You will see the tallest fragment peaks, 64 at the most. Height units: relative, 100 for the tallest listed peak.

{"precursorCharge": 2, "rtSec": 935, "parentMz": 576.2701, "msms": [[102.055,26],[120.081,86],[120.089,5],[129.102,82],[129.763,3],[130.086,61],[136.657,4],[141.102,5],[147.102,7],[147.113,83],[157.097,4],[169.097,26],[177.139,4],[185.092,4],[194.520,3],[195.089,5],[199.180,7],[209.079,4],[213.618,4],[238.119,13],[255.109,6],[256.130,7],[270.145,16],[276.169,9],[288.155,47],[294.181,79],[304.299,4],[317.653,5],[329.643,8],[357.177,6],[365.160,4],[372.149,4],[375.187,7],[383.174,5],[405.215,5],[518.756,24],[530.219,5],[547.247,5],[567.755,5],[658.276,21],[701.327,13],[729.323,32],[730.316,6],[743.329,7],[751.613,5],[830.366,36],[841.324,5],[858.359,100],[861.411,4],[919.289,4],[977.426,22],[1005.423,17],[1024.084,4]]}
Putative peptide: DREEQAEFK
Estimated probability: 0.98
Modified residues: none
Molecular formula: C48H74N14O19
Error: +0.2 ppm
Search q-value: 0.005
Neutral mass: 1150.526 Da
Annotated peaks: imm E (102.055), imm F (120.081), y1-H2O (129.102), y1-NH3 (130.086), y1 (147.113), b2-NH3 (255.109), y2-H2O (276.169), y2 (294.181), b5++ (329.643), b6++ (365.160), y3-H2O (405.215), y8++ (518.756), b4 (530.219), prec-NH3++ (567.755), b5 (658.276), b6 (729.323), a7 (830.366), b7-NH3 (841.324), b7 (858.359), a8 (977.426), b8 (1005.423)

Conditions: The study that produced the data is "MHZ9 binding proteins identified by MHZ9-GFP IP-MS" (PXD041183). The sample analysed here came from Oryza sativa. The study identifies proteins that bind the rice protein MHZ9 by immunoprecipitation and mass spectrometry. Ethylene-treated etiolated seedlings expressing GFP-MHZ9 were to be compared with wild-type seedlings as negative control. Proteins were proteolysed with trypsin. The measurements were made on Q Exactive.